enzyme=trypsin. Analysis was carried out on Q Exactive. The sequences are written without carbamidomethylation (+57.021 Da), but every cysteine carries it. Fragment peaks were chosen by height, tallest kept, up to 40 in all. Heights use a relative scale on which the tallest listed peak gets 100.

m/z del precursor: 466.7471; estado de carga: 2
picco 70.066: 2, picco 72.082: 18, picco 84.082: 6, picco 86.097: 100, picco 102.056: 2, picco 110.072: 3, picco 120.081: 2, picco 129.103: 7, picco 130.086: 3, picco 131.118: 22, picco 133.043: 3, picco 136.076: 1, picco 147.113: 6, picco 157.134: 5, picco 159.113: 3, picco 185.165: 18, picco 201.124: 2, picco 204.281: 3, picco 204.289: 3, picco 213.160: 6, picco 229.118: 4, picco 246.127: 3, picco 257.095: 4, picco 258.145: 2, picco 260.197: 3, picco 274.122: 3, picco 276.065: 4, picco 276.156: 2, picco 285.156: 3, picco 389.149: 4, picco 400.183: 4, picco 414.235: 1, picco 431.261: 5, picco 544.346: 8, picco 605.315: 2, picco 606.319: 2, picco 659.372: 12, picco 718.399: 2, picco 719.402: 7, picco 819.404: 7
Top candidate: LCDLGNIK, probability 99%
PTMs: only the fixed ones; Mass error: -0.1 ppm; Share of listed intensity explained: 63%; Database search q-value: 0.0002
Matched peaks: 86.097 = Imm-L/I | 659.372 = y6 | 544.346 = y5 | 129.103 = y1-H2O | 819.404 = y7 | 147.113 = y1 | 84.082 = Imm-K-NH3 | 431.261 = y4 | 400.183 = internal DLGN | 229.118 = internal DL | 389.149 = b3 | 276.065 = internal CD | 133.043 = Imm-C(cam) | 246.127 = a2 | 274.122 = b2 | 130.086 = y1-NH3 | 260.197 = y2 | 285.156 = internal LGN | 201.124 = internal DL-CO | 414.235 = y4-NH3